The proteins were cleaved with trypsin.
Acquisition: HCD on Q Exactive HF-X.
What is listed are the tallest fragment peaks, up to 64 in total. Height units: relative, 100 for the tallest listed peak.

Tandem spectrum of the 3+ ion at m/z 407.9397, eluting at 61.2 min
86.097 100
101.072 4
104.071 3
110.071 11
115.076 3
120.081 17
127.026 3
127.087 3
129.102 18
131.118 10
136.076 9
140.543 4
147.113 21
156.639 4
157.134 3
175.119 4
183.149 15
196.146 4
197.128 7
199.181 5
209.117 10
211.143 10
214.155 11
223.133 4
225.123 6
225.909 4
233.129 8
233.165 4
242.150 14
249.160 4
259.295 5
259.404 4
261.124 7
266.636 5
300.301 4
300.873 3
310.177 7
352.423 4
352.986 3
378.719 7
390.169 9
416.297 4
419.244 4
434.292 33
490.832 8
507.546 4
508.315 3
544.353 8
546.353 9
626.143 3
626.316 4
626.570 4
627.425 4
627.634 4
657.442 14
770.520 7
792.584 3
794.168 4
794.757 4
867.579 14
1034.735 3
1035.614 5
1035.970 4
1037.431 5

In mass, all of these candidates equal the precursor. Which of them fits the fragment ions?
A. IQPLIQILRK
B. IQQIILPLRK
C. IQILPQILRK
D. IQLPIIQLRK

D, peptide IQLPIIQLRK. Looking at matched b and y ions, we get 6 for A, 4 for B, 7 for C and 9 for D.

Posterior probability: 99%
Peaks accounted for: 86.097 [imm(L/I)], 101.072 [imm(Q)], 129.102 [y(1)-H2O], 147.113 [y(1)], 183.149 [internal LP-CO], 211.143 [internal LP], 214.155 [a(2)], 225.123 [b(2)-NH3], 242.150 [b(2)], 416.297 [y(3)], 434.292 [y(7)^2+], 490.832 [y(8)^2+], 544.353 [y(4)], 546.353 [y(9)-NH3^2+], 657.442 [y(5)], 770.520 [y(6)], 867.579 [y(7)]